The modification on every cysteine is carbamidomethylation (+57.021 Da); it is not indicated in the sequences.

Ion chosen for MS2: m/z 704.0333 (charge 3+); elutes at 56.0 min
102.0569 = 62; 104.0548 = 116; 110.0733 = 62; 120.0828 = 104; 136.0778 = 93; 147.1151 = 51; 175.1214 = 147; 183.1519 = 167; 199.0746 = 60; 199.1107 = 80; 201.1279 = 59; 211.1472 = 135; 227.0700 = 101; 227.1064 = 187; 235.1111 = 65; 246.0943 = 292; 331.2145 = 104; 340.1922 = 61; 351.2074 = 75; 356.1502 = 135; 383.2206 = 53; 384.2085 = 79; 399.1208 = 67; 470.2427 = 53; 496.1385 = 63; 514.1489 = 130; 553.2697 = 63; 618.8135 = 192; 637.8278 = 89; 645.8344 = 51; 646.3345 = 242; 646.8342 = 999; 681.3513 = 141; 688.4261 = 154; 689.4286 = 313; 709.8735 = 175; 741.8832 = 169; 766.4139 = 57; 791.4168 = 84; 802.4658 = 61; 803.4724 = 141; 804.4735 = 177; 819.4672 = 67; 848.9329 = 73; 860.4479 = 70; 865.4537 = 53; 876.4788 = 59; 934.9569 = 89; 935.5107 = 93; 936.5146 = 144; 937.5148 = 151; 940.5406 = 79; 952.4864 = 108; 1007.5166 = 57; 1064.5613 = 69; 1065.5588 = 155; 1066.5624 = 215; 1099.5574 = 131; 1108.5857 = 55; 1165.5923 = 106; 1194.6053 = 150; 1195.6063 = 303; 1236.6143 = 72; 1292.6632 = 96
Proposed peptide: MNIGYLGPVGTFSYQVAHR - near certain, 99%
Mass error: +14.9 ppm; Bond coverage: 8 of 18; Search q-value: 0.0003; Source protein: Prephenate dehydratase (pheA, A0A1D2L6V8); Measured neutral mass: 2109.078 Da
Matched peaks: 104.0548 imm M | 110.0733 imm H | 120.0828 imm F | 136.0778 imm Y | 175.1214 y1 | 246.0943 b2 | 383.2206 y3 | 709.8735 y13^2 | 766.4139 y14^2 | 860.4479 y7 | 1007.5166 y8 | 1165.5923 y10
Likely interfering peptide: EDGDDVFVHFSAIQSDGFK (3+, m/z 705.00): 147.1151 y1 | 351.2074 y3 | 553.2697 y5 | 865.4537 y8 | 952.4864 y9 | 1099.5574 y10 | 1236.6143 y11

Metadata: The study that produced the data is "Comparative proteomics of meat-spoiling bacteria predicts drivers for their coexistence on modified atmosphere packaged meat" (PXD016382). The sample: material: bacterial cells; medium: meat simulation medium; time: exponential growth phase. Peptides were generated by digestion with trypsin. Tandem mass spectra were obtained on Q Exactive HF-X by means of HCD fragmentation.